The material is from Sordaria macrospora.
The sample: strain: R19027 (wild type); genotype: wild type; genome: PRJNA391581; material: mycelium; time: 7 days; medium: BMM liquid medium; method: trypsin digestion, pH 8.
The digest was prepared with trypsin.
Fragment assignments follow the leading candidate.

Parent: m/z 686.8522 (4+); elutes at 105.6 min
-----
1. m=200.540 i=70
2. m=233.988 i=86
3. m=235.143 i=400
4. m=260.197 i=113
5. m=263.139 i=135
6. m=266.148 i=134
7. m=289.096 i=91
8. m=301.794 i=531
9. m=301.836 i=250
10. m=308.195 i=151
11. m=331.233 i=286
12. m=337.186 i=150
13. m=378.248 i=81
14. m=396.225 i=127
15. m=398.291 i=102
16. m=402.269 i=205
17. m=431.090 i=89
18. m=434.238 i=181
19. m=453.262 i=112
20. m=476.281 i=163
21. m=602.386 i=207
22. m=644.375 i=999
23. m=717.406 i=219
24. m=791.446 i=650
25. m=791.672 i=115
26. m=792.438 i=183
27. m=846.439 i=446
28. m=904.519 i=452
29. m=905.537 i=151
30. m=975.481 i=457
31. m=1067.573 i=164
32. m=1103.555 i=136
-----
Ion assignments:
- 260.197: y2 +LK
- 331.233: y3 +A
- 402.269: y4 +A
- 602.386: y6 +SL
- 717.406: y7 +D
- 975.481: y9 +EE
- 1103.555: y10 +Q
- 266.148: b3 +PAP
- 337.186: b4 +A
- 434.238: b5 +P
- 644.375: b7 +PI
- 791.446: b8 +F
- 904.519: b9 +L
- 1067.573: b10 +Y
- 235.143: internal-YV-CO
- 263.139: internal-YV
- 289.096: internal-C(+57.02)Q
- 308.195: internal-PPI
- 476.281: internal-PAPPI
Leading candidate: PAPAPPIFLYVVDTC(+57.02)QEEDSLAALK, 0.99
Calculated monoisotopic mass: 2743.3779 Da
Backbone bonds with an ion: 14 of 24
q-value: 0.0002
Taxon: Sordaria macrospora
Measured neutral mass: 2743.380 Da
Stretches of unproven order: P1-P3, P6-I7, V11-C15, S20-L21, L24-K25